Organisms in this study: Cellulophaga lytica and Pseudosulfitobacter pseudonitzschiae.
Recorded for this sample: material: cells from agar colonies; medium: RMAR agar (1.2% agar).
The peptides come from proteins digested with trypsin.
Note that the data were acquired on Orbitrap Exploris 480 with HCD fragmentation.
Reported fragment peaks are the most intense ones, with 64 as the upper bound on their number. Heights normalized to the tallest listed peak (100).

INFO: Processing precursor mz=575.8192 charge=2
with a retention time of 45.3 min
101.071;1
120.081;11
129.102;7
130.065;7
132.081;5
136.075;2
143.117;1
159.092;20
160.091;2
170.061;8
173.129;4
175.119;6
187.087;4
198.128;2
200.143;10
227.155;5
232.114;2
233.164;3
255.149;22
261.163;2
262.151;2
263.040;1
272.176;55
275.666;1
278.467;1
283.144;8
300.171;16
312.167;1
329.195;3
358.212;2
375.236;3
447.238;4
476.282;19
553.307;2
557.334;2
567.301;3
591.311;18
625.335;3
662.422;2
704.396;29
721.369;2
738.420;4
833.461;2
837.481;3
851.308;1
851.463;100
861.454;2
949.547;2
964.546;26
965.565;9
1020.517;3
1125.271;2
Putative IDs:
* WLFLDTLSR (confidence 99%)
Calculated monoisotopic mass: 1149.6182 Da
Precursor mass error: +4.9 ppm
Matched intensity: 69%
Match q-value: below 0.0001
Residues whose order the peaks leave open: none
Peak annotations: Imm-F (120.081), Imm-W (159.092), y1 (175.119), y2 (262.151), a2 (272.176), b2 (300.171), y3-NH3 (358.212), y3 (375.236), b3 (447.238), y4 (476.282), p-NH3++ (567.301), y5 (591.311), y6 (704.396), y7 (851.463), y8 (964.546)